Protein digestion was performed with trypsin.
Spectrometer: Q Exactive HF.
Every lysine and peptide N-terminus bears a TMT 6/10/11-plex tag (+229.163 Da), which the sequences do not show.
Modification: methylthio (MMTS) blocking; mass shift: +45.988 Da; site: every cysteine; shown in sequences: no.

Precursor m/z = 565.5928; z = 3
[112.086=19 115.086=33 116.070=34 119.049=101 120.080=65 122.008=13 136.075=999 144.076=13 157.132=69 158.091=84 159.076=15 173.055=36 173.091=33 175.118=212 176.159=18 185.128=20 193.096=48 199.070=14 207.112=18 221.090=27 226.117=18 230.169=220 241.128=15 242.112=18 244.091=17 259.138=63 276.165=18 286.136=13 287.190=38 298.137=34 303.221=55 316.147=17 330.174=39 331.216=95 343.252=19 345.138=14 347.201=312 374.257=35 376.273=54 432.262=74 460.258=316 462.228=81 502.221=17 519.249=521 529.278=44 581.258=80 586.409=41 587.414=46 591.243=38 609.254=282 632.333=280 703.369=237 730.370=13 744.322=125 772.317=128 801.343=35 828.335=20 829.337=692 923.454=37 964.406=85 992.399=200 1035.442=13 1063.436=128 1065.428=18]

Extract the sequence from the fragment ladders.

From precursor m/z 565.5928 and charge 3+, the neutral mass comes to 1693.757 Da.

y fragments, read from the C-terminus, starting with one water and one proton (19.018):
y1 175.118: +156.100 = R
y2 276.165: +101.047 = T
y3 347.201: +71.036 = A
y4 462.228: +115.027 = D
y5 519.249: +57.021 = G
y6 632.333: +113.084 = L/I
y7 703.369: +71.036 = A
y9 923.454: +220.085 = possibly G + Y
From the final y ion to the full peptide (MH+): 771.31 = a stretch that the mass alone does not identify

b series, reading in from the N-terminus, initial value a proton (1.007):
b1 331.216: +330.209 = T with the terminal +229.16
b2 460.258: +129.042 = E
b3 609.254: +148.996 = C(+45.99)
b4 772.317: +163.063 = Y
b5 829.337: +57.020 = G
b6 992.399: +163.062 = Y
b7 1063.436: +71.037 = A

Matched to TECYGYALGDATR, 1693.764 Da calc. Caveat: nothing in these steps tells L from I.

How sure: high
Fragment ions: 112.086 is R-NH3 immonium; 136.075 is Y immonium; 157.132 is internal AL-CO; 158.091 is y1-NH3; 173.055 is internal GD; 173.091 is internal AT; 175.118 is y1; 185.128 is internal AL; 193.096 is internal YG-CO; 221.090 is internal YG; 230.169 is cleaved tag; 244.091 is internal GDA; 259.138 is y2-NH3; 276.165 is y2; 286.136 is internal LGD; 303.221 is a1; 330.174 is y3-NH3; 331.216 is b1; 345.138 is internal GDAT; 347.201 is y3; 432.262 is a2; 460.258 is b2; 462.228 is y4; 502.221 is y5-NH3; 519.249 is y5; 581.258 is a3; 591.243 is b3-H2O; 609.254 is b3; 632.333 is y6; 703.369 is y7; 744.322 is a4; 772.317 is b4; 801.343 is a5; 829.337 is b5; 923.454 is y9; 964.406 is a6; 992.399 is b6; 1035.442 is a7; 1063.436 is b7